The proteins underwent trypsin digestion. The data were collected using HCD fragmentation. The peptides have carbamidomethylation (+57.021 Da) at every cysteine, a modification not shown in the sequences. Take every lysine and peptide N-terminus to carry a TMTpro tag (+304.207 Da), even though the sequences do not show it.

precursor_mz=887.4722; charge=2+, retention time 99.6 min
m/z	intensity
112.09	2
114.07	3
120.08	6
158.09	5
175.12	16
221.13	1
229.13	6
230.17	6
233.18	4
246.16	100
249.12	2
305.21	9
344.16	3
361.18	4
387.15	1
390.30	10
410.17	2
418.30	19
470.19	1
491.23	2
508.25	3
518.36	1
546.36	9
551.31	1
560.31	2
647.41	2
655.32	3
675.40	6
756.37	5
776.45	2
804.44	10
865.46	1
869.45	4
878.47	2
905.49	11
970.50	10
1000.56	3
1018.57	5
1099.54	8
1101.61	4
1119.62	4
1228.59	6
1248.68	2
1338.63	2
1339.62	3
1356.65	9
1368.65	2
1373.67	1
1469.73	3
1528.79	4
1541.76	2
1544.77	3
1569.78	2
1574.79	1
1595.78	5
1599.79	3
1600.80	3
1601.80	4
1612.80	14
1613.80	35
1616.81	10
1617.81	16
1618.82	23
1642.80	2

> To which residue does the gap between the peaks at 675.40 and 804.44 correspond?
Between the peaks lies a gap of 129.04, matching glutamate (E), for which the residue mass is 129.04.

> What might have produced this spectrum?
1) LQEETITFFDAR	near certain

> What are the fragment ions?
y_2 246.16
b_1 418.30
y_1 175.12
b_5 905.49
y_8 970.50
a_1 390.30
b_4 804.44
intact tag 305.21
y_11 1356.65
b_2 546.36
y_9 1099.54
F immonium 120.08
b_3 675.40
y_10 1228.59
y_2-NH3 229.13
b_6 1018.57
y_6 756.37
y_1-NH3 158.09
b_7 1119.62
b_7-H2O 1101.61
b_10 1528.79
y_7 869.45
y_3 361.18
y_5 655.32
y_11-NH3 1339.62
b_6-H2O 1000.56
y_3-NH3 344.16
y_4 508.25
p-H2O²⁺ 878.47
R-NH3 immonium 112.09
y_11-H2O 1338.63
y_4-NH3 491.23
internal TF 249.12
a_4 776.45
b_8-H2O 1248.68
a_3 647.41
internal FFD 410.17
internal QEE 387.15
internal TF-CO 221.13
a_2 518.36